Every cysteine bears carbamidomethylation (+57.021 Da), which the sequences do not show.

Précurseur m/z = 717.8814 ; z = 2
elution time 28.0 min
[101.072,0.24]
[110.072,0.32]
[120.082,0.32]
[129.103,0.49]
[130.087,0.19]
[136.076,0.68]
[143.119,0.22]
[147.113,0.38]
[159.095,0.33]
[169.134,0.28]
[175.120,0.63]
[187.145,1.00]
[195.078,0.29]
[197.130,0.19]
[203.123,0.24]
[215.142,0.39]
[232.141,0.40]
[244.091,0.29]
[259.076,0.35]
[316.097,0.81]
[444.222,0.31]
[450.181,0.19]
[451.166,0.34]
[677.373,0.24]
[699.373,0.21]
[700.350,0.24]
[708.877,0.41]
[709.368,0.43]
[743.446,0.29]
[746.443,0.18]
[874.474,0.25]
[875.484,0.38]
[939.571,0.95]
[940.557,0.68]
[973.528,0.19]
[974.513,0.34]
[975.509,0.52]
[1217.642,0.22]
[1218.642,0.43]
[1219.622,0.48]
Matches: {"QM[Oxidation]GYPVLNVNGVK": "strong"}
Calculated monoisotopic mass: 1433.7337 Da | Error: +10.1 ppm | Matched intensity: 34% | Cleavages seen: 3 of 12 | Species: Homo sapiens | Precursor neutral mass: 1433.748 Da | Order not fixed by the main ion series: Q1-Y4, P5-V6, L7-V12
Fragment ions:
[101.072,0.24] a1
[110.072,0.32] ?
[120.082,0.32] ?
[129.103,0.49] y1-H2O
[130.087,0.19] y1-NH3
[136.076,0.68] imm. Y
[143.119,0.22] ?
[147.113,0.38] y1
[159.095,0.33] ?
[169.134,0.28] ?
[175.120,0.63] ?
[187.145,1.00] ?
[195.078,0.29] ?
[197.130,0.19] ?
[203.123,0.24] ?
[215.142,0.39] ?
[232.141,0.40] ?
[244.091,0.29] ?
[259.076,0.35] b2-NH3
[316.097,0.81] b3-NH3
[444.222,0.31] ?
[450.181,0.19] ?
[451.166,0.34] ?
[677.373,0.24] ?
[699.373,0.21] ?
[700.350,0.24] ?
[708.877,0.41] p-H2O²⁺
[709.368,0.43] p-NH3²⁺
[743.446,0.29] y7
[746.443,0.18] ?
[874.474,0.25] ?
[875.484,0.38] ?
[939.571,0.95] y9
[940.557,0.68] ?
[973.528,0.19] ?
[974.513,0.34] ?
[975.509,0.52] ?
[1217.642,0.22] ?
[1218.642,0.43] ?
[1219.622,0.48] ?

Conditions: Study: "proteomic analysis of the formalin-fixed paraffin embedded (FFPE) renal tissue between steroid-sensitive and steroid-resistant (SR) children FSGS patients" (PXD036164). Organism of origin: Homo sapiens. Experimental condition: material: kidney biopsy, formalin-fixed paraffin-embedded; clinical group: focal segmental glomerulosclerosis (children). Cleavage enzyme: trypsin. The peptide ions were fragmented by HCD; the mass spectrometer was Q Exactive HF.